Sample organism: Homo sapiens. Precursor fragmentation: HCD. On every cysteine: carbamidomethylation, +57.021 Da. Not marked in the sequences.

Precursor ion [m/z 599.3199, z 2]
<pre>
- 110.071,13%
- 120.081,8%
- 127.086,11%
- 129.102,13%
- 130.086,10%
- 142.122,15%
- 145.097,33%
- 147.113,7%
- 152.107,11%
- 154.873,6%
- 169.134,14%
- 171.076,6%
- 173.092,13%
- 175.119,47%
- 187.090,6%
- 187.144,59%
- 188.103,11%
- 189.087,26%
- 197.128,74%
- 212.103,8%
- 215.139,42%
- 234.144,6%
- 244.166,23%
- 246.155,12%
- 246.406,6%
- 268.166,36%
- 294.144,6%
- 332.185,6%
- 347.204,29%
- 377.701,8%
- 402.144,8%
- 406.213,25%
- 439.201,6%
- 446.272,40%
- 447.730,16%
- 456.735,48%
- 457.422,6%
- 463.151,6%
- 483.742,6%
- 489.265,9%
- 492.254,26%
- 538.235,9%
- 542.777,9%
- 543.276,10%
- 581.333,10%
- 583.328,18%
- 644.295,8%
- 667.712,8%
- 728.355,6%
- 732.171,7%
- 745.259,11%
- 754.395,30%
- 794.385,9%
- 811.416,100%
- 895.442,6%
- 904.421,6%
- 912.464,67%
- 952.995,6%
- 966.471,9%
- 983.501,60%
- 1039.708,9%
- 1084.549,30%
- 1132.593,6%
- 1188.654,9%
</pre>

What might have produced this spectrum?
#1 LTATGGNHVTAR (secure)

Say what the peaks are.
  175.119 y1
  246.155 y2
  347.204 y3
  446.272 y4
  583.328 y5
  754.395 y7
  377.701 y7²⁺
  811.416 y8
  406.213 y8²⁺
  912.464 y9
  456.735 y9²⁺
  983.501 y10
  492.254 y10²⁺
  1084.549 y11
  542.777 y11²⁺
  215.139 b2
  794.385 y8-NH3
  895.442 y9-NH3
  447.730 y9-H2O²⁺
  966.471 y10-NH3
  483.742 y10-NH3²⁺
  197.128 b2-H2O
  268.166 b3-H2O
  187.144 a2
  145.097 int TA-CO
  173.092 int TA
  110.071 Imm-H
  543.276 y11²⁺ iso1

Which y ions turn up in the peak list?
y1, y2, y3, y4, y5, y7, y8, y9, y10 and y11.